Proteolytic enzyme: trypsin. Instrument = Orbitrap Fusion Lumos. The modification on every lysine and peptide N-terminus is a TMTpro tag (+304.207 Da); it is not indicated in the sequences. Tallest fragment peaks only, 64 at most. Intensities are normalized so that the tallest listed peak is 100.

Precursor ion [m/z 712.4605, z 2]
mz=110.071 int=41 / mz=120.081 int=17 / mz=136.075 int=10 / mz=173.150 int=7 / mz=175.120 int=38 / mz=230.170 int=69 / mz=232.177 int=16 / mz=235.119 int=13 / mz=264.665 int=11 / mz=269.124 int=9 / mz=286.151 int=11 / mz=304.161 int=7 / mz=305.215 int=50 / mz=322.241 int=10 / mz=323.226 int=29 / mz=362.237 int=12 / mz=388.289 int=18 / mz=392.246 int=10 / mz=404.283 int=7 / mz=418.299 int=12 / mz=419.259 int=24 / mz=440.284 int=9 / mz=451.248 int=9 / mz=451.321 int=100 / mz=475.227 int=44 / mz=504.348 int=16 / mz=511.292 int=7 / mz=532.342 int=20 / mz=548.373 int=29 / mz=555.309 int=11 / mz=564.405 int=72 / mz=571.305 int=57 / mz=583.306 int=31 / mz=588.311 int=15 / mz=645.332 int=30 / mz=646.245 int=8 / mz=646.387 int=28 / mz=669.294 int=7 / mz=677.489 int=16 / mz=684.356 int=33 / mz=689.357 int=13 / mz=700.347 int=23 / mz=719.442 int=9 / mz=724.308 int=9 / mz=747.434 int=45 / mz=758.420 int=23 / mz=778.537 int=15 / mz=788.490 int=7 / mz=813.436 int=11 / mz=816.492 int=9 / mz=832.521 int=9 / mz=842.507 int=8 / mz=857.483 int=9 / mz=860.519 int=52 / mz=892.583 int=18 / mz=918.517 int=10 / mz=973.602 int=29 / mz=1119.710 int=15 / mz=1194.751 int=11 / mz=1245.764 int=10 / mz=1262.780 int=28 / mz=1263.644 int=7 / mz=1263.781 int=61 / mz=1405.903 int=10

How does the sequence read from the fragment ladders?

The precursor sits at m/z 712.4605 with charge 2+, so the neutral mass is 1422.906 Da.

y-ion series, C-terminus onward, starting at 19.018 (water plus a proton):
y1 451.321: +432.303 = K(+304.21)
y2 564.405: +113.084 = L/I
y3 677.489: +113.084 = L/I
y4 778.537: +101.048 = T
y5 892.583: +114.046 = N
What remains between the final y ion and the whole peptide (MH+)? 531.33 = possibly A + R, or L/I + N, or Q + V, after taking off the terminal +304.21 (order not shown)

The b ions, taken from the N-terminus, build up from a proton (1.007):
b1 362.237: +361.230 = G with the terminal +304.21
b2 419.259: +57.022 = G
b3 532.342: +113.083 = L/I
b4 646.387: +114.045 = N
b5 747.434: +101.047 = T
b6 860.519: +113.085 = L/I
b7 973.602: +113.083 = L/I
From the final b ion to the full peptide (MH+, water subtracted): 432.30 = K(+304.21)

The peptide that matches is GGLNTILK, with a calculated mass of 1422.906 Da. Telling L from I takes more than these masses.

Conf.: 0.99
Annotation: intact tag at 305.215, b1 at 362.237, b2 at 419.259, y1 at 451.321, a3 at 504.348, b3 at 532.342, y2 at 564.405, b4 at 646.387, y3 at 677.489, a5 at 719.442, b5 at 747.434, y4 at 778.537, a6 at 832.521, b6-H2O at 842.507, b6 at 860.519, y5 at 892.583, b7 at 973.602